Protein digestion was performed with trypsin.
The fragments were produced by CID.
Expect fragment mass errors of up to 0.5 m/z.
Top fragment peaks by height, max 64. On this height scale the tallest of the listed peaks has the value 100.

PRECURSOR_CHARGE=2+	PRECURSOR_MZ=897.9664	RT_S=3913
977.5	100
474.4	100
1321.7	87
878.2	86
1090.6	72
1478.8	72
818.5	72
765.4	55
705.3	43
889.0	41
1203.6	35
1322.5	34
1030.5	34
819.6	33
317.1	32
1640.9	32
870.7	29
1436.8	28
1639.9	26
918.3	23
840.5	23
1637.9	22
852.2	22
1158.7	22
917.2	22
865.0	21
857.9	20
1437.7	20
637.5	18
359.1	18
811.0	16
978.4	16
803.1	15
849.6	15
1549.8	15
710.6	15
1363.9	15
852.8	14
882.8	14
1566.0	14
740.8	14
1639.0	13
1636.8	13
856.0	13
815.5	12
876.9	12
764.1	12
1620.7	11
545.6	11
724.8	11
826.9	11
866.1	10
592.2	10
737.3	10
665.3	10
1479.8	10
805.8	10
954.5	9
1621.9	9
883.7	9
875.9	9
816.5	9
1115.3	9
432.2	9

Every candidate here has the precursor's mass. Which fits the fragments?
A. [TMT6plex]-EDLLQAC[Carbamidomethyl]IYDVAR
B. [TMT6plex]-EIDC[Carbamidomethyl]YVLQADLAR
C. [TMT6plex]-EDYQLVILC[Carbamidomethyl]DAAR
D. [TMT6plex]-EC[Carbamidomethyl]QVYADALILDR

Answer: C

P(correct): 0.99
Peak annotations: 317.1 is y3, 359.1 is b1, 432.2 is y4, 474.4 is b2, 592.2 is y5, 637.5 is b3, 705.3 is y6, 737.3 is a4, 765.4 is b4, 818.5 is y7, 819.6 is y7 isotope, 878.2 is b5, 889.0 is prec-H2O++, 917.2 is y8, 977.5 is b6, 978.4 is b6 isotope, 1030.5 is y9, 1090.6 is b7, 1158.7 is y10, 1203.6 is b8, 1321.7 is y11, 1322.5 is y11 isotope, 1363.9 is b9, 1436.8 is y12, 1437.7 is y12 isotope, 1478.8 is b10, 1479.8 is b10 isotope, 1549.8 is b11, 1620.7 is b12, 1621.9 is b12 isotope